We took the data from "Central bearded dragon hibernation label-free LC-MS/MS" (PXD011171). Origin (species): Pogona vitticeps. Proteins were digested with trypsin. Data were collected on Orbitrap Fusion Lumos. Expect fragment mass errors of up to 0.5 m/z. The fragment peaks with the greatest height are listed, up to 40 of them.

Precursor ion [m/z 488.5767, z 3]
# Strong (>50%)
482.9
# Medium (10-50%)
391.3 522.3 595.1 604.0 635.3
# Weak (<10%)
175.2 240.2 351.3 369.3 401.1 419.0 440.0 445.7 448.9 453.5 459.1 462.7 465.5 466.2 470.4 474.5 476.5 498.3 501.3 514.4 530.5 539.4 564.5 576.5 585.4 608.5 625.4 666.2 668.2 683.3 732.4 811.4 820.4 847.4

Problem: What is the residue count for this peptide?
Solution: Its length is 12 residues.

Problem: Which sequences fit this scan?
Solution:
1. EKEEQGKLMSER [99%]

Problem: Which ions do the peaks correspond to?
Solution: y1 at 175.2; y3 at 391.3; y4 at 522.3; y5 at 635.3; y7 at 820.4; y9(2+) at 539.4; y10(2+) at 604.0; y11(3+) at 445.7; b6(2+) at 351.3; y10-18(2+) at 595.1; b2-18 at 240.2; b3-18 at 369.3; b4-18 at 498.3; b6-18 at 683.3; b7-18 at 811.4; y8-17(2+) or y8-18(2+) at 466.2; p-18(3+) at 482.9

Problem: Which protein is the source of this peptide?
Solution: Small ribosomal subunit protein uS5m (MRPS5, A0A6J0TPH4), residues 182 to 193.

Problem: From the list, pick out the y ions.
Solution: y1, y3, y4, y5, y7, y9, y10 and y11.

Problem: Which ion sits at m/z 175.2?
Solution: That's y1 at m/z 175.2, in other words the last residue (R), charge 1+.

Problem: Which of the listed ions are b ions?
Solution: b6.